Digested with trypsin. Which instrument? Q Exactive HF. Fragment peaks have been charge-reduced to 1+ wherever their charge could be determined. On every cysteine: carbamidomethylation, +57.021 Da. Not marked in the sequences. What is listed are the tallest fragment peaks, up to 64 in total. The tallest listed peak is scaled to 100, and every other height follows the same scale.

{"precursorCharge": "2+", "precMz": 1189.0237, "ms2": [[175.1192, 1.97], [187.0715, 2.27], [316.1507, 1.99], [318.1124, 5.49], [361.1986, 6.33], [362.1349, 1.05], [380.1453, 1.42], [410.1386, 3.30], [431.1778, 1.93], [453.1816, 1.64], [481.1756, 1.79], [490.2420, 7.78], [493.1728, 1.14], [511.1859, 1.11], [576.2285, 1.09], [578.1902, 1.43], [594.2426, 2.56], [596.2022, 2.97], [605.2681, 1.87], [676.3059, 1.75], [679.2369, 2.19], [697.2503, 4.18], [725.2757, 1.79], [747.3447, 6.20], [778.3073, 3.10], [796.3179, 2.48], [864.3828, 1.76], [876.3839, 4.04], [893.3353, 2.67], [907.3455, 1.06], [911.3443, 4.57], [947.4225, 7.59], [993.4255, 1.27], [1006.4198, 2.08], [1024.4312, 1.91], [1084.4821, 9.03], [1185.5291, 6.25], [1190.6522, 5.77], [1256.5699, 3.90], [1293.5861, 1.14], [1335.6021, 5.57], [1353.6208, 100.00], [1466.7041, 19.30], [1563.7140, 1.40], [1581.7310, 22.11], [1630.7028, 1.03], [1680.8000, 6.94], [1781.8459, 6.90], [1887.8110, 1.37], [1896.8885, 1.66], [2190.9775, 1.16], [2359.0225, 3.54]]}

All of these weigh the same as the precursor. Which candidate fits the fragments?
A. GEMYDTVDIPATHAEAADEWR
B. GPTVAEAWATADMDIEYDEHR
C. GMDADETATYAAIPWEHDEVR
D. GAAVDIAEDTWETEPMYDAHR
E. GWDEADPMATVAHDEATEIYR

The answer is A. The counts of b and y ions that match are 28 for A, 2 for B, 1 for C, 1 for D and 1 for E.

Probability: 99%
Peak labels: y1 = 175.1192, b2 = 187.0715, int(DTV) = 316.1507, b3 = 318.1124, y2 = 361.1986, int(YDT-H2O) = 362.1349, int(YDT) = 380.1453, int(MYD) = 410.1386, int(DTVD) = 431.1778, a4 = 453.1816, b4 = 481.1756, y3 = 490.2420, int(MYDT) = 511.1859, b5-H2O = 578.1902, b5 = 596.2022, y4 = 605.2681, y5 = 676.3059, b6-H2O = 679.2369, b6 = 697.2503, y6 = 747.3447, b7-H2O = 778.3073, b7 = 796.3179, y7 = 876.3839, b8-H2O = 893.3353, b8 = 911.3443, y8 = 947.4225, b9-H2O = 1006.4198, b9 = 1024.4312, y9 = 1084.4821, y10 = 1185.5291, y11 = 1256.5699, y12-H2O = 1335.6021, y12 = 1353.6208, y13 = 1466.7041, y14-H2O = 1563.7140, y14 = 1581.7310, b15 = 1630.7028, y15 = 1680.8000, y16 = 1781.8459, b18 = 1887.8110, y17 = 1896.8885, y19 = 2190.9775